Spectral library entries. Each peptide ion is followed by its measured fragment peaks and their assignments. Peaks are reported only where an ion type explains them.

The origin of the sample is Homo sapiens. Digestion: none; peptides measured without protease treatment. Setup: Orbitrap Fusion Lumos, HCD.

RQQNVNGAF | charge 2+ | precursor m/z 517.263
120.08/502 <immonium F>;166.09/925 <y1>;172.07/102 <internal-NG>;237.12/127 <y2>;243.11/95 <internal-QN>;264.14/80 <b4²⁺>;285.17/54 <b2>;313.67/120 <b5²⁺>;370.69/103 <b6²⁺>;390.20/50 <b7-H2O²⁺>;
390.69/153 <b7-NH3²⁺>;399.20/964 <b7²⁺>;413.23/80 <b3>;425.72/122 <b8-H2O²⁺>;527.27/323 <b4>;598.34/207 <a5>;626.34/467 <b5>;740.38/366 <b6>;769.41/104 <a7>;779.39/138 <b7-H2O>;
780.38/90 <b7-NH3>;797.40/999 <b7>;840.44/450 <a8>;851.41/288 <b8-NH3>;868.44/846 <b8>
Conf.: secure, 99%

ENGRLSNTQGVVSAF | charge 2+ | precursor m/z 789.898
120.08/336 <immonium F>;131.08/222 <internal-SA-CO>;159.08/319 <internal-SA>;166.09/601 <y1>;169.10/100 <internal-VS-H2O>;187.11/134 <internal-VS>;237.12/280 <y2>;240.13/229 <internal-VSA-H2O>;258.14/100 <internal-VSA>;285.16/102 <internal-QGV>;
324.16/173 <y3>;423.22/115 <y4>;427.71/100 <b8-H2O²⁺>;500.74/130 <b9²⁺>;520.25/433 <b10-H2O²⁺>;520.75/488 <b10-NH3²⁺>;529.25/618 <b10²⁺>;569.79/136 <b11-H2O²⁺>;578.79/202 <b11²⁺>;771.37/203 <b7>;
872.43/272 <b8>;972.49/109 <a9>;982.47/102 <b9-H2O>;1000.48/523 <b9>;1039.49/271 <b10-H2O>;1040.48/209 <b10-NH3>;1057.50/999 <b10>;1128.58/700 <a11>;1138.56/140 <b11-H2O>;1139.55/160 <b11-NH3>;
1156.57/984 <b11>;1227.64/466 <a12>;1255.64/735 <b12>;1342.66/169 <b13>
Conf.: secure, 99%

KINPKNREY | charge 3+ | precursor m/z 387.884
136.08/814 <immonium Y>;182.08/208 <y1>;339.20/153 <b3-NH3>;382.21/268 <prec-NH3³⁺>;403.71/650 <y6²⁺>;467.23/128 <y3>;517.27/134 <y8²⁺>;581.27/999 <y4>;709.37/133 <y5>;806.42/622 <y6>
Conf.: secure, 99%